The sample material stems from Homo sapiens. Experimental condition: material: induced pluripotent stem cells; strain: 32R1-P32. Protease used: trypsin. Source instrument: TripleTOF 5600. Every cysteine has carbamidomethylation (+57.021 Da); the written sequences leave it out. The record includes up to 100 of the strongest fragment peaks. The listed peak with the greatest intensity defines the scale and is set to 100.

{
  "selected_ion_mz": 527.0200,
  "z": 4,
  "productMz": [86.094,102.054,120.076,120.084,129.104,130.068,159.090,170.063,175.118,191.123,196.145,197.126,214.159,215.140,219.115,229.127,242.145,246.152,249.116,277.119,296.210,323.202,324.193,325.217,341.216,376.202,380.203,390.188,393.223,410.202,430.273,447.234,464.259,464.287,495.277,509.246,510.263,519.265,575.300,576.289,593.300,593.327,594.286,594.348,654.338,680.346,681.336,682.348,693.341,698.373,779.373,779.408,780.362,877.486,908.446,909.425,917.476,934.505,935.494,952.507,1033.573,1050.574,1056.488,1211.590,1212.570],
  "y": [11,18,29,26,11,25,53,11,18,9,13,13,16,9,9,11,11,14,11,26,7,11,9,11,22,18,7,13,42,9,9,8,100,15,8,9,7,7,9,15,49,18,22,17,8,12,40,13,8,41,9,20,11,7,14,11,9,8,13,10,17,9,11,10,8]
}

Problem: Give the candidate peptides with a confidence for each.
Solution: QIVWNGPVGVFEWEAFAR (very high, 99%)

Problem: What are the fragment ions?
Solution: 175.118 = y1, 246.152 = y2, 393.223 = y3, 464.259 = y4, 593.300 = y5, 779.373 = y6, 1211.590 = y10, 242.145 = b2, 341.216 = b3, 698.373 = b6, 1050.574 = b10, 229.127 = y2-NH3, 376.202 = y3-NH3, 447.234 = y4-NH3, 575.300 = y5-H2O, 576.289 = y5-NH3, 323.202 = b3-H2O, 324.193 = b3-NH3, 510.263 = b4-NH3, 680.346 = b6-H2O, 681.336 = b6-NH3, 197.126 = internal-PV, 277.119 = internal-FE, 86.094 = imm. L/I, 102.054 = imm. E, 159.090 = imm. W

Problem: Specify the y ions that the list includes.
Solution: y1, y2, y3, y4, y5, y6 and y10.

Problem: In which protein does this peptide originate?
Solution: Phosphoglycerate kinase 1 (PGK1, P00558), residues 333 to 350.

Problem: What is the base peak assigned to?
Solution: The peak at m/z 464.259 belongs to y4, i.e. the last 4 residues (AFAR), charge 1+.

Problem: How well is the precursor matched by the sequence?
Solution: We calculate m/z 527.0205, so the error is -1.0 ppm.